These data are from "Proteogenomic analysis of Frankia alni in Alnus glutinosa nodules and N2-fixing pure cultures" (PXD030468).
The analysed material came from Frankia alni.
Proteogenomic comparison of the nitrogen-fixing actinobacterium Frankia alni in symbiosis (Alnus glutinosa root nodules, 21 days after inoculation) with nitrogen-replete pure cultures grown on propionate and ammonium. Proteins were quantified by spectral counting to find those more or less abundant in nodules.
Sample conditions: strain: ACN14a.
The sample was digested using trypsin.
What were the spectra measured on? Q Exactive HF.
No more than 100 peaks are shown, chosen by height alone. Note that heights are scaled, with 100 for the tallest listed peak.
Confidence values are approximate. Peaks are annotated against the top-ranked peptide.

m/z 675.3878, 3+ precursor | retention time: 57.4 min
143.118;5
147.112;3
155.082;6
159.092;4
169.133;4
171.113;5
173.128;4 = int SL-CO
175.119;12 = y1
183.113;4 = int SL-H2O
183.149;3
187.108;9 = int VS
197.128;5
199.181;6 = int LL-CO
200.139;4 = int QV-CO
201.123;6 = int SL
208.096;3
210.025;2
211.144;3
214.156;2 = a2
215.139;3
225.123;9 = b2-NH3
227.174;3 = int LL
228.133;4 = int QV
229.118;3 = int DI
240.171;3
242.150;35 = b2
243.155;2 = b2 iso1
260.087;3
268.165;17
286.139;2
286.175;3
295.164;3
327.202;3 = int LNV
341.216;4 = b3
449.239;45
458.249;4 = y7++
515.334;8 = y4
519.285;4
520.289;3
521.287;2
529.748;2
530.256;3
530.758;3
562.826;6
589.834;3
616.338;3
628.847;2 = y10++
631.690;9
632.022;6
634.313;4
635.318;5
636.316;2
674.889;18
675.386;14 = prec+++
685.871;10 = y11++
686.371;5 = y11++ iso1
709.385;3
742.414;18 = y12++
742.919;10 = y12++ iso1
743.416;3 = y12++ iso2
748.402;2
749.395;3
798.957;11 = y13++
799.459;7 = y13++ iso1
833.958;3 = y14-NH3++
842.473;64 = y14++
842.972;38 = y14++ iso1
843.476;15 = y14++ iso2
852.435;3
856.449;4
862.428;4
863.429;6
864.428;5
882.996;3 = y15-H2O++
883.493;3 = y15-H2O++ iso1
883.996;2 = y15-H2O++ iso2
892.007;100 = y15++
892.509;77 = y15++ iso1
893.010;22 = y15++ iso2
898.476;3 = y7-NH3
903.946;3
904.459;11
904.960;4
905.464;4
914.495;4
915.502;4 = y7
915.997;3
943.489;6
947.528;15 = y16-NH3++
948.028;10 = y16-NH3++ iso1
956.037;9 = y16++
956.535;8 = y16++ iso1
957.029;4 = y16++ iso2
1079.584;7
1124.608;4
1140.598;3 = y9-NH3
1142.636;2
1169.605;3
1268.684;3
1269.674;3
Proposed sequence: IQVSLLNVLEERDIQVR
ID confidence: 0.99
Modified residues: none
Elemental formula: C88H154N26O28
Theoretical neutral mass: 2023.1426 Da
Precursor mass error: -0.5 ppm
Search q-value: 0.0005
From protein: Magnesium chelatase (FRAAL6214, Q0RCI7)
Residues: 184-200
Neutral mass: 2023.142 Da
Order not shown by the fragments: V8-E10, E11-D13, I14-V16